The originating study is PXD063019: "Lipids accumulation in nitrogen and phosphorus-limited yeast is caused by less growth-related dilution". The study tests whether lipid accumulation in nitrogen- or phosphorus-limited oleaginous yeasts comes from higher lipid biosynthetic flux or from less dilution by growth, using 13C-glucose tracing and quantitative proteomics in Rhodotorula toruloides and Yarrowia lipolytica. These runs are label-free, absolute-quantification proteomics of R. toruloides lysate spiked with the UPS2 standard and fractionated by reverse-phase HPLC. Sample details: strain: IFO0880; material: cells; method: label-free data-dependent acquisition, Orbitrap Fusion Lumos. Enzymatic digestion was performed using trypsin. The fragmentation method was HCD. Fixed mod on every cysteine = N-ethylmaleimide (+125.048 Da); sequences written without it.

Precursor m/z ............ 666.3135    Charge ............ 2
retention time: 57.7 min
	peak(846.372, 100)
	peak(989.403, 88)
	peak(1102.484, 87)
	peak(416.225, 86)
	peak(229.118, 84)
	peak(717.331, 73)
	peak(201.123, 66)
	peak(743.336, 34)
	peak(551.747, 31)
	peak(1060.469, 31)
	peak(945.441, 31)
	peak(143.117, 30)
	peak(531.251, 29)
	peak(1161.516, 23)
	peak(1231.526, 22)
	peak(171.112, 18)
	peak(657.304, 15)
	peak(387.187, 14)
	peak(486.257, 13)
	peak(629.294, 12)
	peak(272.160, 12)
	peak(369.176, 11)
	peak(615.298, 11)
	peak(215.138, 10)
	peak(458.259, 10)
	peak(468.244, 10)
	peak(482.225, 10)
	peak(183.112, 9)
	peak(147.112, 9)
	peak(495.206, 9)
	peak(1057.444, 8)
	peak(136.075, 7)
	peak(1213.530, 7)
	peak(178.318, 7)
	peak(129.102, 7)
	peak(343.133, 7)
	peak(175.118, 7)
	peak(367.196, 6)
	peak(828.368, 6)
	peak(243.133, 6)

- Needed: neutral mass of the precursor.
  1330.612 Da, from (m/z − 1.00728) × 2.

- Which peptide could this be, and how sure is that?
  GLTDVEWDPSGR, 0.99

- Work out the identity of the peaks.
  846.372: y7+ | 416.225: y4+ | 229.118: internal-VE | 717.331: y6+ | 201.123: internal-VE-CO | 1060.469: y9+ | 945.441: y8+ | 143.117: a2+ | 531.251: y5+ | 1161.516: y10+ | 171.112: b2+ | 657.304: precursor-H2O++ | 387.187: b4+ | 486.257: b5+ | 629.294: y11-NH3++ | 272.160: b3+ | 369.176: b4-H2O+ | 615.298: b6+ | 215.138: internal-LT | 458.259: a5+ | 468.244: b5-H2O+ | 175.118: y1+ | 828.368: y7-H2O+

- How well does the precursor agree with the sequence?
  The error is -2.2 ppm, given a calculated m/z of 666.3149.

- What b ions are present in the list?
  b2, b3, b4, b5 and b6.